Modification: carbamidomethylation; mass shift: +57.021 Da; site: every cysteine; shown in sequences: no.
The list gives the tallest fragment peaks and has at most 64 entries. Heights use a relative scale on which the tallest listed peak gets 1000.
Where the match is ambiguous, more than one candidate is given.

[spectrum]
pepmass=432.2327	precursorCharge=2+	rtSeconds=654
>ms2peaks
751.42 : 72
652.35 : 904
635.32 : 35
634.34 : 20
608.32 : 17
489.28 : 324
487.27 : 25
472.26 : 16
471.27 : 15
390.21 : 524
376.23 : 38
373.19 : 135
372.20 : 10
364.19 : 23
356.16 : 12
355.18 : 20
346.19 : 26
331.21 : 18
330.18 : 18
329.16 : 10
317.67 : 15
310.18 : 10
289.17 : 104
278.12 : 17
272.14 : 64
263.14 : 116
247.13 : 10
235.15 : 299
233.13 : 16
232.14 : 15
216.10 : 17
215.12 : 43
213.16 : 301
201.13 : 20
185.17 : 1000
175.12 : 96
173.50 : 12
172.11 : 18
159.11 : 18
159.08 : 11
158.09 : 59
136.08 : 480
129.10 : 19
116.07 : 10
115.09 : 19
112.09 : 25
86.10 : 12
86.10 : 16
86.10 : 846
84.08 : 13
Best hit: KNFQNGR - uncertain, 55% / something unlisted - uncertain, 45%
Neutral mass: 862.451 Da
Annotation: y1 175.12, y2 232.14, y3 346.19, b3 390.21, y1-17 158.09, y2-17 215.12, y3-17 329.16, b3-18 372.20, b3-17 373.19, immonium K-17 84.08, immonium R-17 112.09

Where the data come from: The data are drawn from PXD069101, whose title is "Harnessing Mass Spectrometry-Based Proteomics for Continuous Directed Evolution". Organism of origin: Saccharomyces cerevisiae. Recorded for this sample: method: nano C18 LC, Orbitrap Fusion DDA, label-free. Protein digestion was performed with trypsin. Method used for fragmentation: HCD.